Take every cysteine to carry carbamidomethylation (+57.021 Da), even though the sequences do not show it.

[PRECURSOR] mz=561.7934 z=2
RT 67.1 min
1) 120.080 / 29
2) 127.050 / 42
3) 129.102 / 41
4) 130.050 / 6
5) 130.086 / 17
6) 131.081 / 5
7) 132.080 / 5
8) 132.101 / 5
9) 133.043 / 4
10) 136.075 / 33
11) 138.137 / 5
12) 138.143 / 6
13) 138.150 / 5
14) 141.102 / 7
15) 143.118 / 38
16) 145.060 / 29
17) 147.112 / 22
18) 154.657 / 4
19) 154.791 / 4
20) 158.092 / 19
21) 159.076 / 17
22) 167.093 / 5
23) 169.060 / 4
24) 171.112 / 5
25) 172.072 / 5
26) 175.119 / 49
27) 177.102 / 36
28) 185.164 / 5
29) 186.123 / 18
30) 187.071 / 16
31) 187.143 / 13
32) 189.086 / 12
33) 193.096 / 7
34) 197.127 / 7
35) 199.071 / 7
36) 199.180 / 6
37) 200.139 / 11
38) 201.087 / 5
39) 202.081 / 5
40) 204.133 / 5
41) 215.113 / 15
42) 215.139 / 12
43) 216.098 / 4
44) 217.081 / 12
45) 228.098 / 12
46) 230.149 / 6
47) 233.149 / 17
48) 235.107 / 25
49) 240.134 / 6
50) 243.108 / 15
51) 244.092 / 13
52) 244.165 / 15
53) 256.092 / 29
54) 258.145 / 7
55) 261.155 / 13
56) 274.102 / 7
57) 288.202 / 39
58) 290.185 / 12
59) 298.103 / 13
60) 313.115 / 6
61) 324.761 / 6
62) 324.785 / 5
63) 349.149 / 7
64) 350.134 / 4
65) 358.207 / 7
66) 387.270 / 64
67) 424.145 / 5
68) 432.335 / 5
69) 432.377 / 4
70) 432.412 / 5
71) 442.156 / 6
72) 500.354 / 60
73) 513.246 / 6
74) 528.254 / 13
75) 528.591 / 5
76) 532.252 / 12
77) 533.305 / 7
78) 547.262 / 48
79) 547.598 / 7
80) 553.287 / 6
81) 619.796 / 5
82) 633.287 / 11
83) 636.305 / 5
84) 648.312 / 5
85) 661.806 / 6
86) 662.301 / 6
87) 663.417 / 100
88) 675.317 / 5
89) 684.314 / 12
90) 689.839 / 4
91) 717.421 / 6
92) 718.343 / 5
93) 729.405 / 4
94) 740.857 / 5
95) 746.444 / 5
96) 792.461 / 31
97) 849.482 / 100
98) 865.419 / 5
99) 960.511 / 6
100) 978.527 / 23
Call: GSEGEYIVLR [very strong]
Mods: none; Chemical formula: C49H79N13O17; Intensity explained: 49%; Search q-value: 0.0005; Order not fixed by the main ion series: G1-S2
Labelled peaks: 127.050 is b2-H2O, 136.075 is Imm-Y, 145.060 is b2, 158.092 is y1-NH3, 159.076 is int EG-CO, 169.060 is int EG-H2O, 175.119 is y1, 187.071 is int EG, 189.086 is int SE-CO, 199.071 is int SE-H2O, 217.081 is int SE, 256.092 is b3-H2O, 274.102 is b3, 288.202 is y2, 313.115 is b4-H2O, 350.134 is int GEY, 387.270 is y3, 442.156 is b5-H2O, 500.354 is y4, 663.417 is y5, 792.461 is y6, 849.482 is y7, 960.511 is y8-H2O, 978.527 is y8

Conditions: The sample was sourced from Triticum aestivum. The sample: material: leaf. Digested with trypsin. Data were collected on Orbitrap Fusion.